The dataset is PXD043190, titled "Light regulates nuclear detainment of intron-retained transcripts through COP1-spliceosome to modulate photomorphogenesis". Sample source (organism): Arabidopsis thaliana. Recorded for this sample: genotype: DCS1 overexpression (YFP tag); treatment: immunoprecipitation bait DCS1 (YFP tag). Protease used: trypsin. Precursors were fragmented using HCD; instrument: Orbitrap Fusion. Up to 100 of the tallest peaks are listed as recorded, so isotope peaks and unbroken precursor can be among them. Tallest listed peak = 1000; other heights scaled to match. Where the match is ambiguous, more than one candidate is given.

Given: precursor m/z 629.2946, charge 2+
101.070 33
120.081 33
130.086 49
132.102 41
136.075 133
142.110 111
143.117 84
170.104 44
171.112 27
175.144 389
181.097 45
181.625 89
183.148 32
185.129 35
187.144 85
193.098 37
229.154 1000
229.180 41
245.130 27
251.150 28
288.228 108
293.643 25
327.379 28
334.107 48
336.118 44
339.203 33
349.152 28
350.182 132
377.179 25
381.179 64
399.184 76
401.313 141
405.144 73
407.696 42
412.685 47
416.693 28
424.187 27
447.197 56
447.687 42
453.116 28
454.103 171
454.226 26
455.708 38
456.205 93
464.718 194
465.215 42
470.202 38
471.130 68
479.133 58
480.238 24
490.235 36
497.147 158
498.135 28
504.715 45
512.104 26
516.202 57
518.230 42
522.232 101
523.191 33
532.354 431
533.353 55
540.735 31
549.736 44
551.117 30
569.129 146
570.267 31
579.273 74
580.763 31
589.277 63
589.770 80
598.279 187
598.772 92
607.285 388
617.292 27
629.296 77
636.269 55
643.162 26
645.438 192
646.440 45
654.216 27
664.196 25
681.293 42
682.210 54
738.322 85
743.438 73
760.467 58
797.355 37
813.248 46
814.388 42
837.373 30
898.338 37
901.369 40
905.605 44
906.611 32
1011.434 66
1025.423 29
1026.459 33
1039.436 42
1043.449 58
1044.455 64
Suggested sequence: AGEM[+15.9949]LYGYQPL
Certainty: near certain
Mods: oxidation on M4 | Formula: C57H84N12O18S | Precursor mass error: -0.1 ppm | Bonds covered: 7 of 10 | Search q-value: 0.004 | Termini: one end was not made by the enzyme
Fragment assignments: y1 132.102, y2 229.154, b4 405.144, b5 518.230, b6 681.293, b7 738.322, b8 901.369, y3-H2O 339.203, b6-CH4SO 617.292, b8-CH4SO 837.373, b9-H2O 1011.434, a2 101.070, a5 490.235, prec++ 629.296, int GEM[+15.9949] 334.107, int GYQ 349.152, Y immonium 136.075